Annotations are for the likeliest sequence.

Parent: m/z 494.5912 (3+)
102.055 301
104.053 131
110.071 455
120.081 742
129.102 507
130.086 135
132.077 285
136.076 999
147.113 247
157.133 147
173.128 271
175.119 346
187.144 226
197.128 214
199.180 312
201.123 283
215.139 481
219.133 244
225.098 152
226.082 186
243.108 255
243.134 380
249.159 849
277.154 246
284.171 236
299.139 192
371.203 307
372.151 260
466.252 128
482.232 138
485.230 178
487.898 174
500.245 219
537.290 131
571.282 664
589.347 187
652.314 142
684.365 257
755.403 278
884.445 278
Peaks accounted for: imm(E) (102.055), imm(H) (110.071), y1-H2O (129.102), y1-NH3 (130.086), y1 (147.113), b2-H2O (225.098), b2-NH3 (226.082), b2 (243.108), y2 (284.171), y3 (371.203), b3 (372.151), y4-H2O (482.232), b4 (485.230), y4 (500.245), y5 (571.282), y6 (684.365), y7 (755.403), y8 (884.445)
Proposed peptide: NQELIEALAESHK, 0.99
Elemental formula: C63H104N18O23 | Calculated monoisotopic mass: 1480.7522 Da | Mass error: -0.3 ppm | Share of listed intensity explained: 42%

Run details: The specimen is from Drosophila melanogaster. The proteins underwent trypsin digestion. For these measurements the instrument was Q Exactive and fragmentation was done by HCD.